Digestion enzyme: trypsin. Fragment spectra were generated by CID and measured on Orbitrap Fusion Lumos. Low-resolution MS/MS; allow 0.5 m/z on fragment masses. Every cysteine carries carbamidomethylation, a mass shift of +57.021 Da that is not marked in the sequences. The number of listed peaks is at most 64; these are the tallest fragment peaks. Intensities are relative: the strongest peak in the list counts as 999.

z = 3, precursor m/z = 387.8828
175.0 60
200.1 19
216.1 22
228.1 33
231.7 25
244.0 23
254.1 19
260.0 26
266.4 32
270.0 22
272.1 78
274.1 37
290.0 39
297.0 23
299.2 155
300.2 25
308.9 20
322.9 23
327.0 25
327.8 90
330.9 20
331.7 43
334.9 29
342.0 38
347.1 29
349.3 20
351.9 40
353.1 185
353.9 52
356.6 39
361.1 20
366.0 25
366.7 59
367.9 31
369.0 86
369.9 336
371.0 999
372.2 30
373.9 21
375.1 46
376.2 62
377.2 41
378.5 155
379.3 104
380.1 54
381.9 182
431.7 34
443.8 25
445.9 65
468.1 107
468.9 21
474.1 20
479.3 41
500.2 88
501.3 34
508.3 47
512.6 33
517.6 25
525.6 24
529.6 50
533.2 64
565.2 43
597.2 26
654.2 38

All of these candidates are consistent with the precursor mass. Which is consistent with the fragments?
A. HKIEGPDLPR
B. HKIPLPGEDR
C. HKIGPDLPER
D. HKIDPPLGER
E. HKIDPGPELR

Candidate A, HKIEGPDLPR.

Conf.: secure, 99%
Fragment assignments:
parent-H2O(3+)	381.9
y5(2+)	299.2
y6(2+)	327.8
y4	500.2
y2	272.1
y1	175.0
b4	508.3
b5	565.2
y6	654.2
y4 M+1	501.3
y5	597.2
y2-H2O	254.1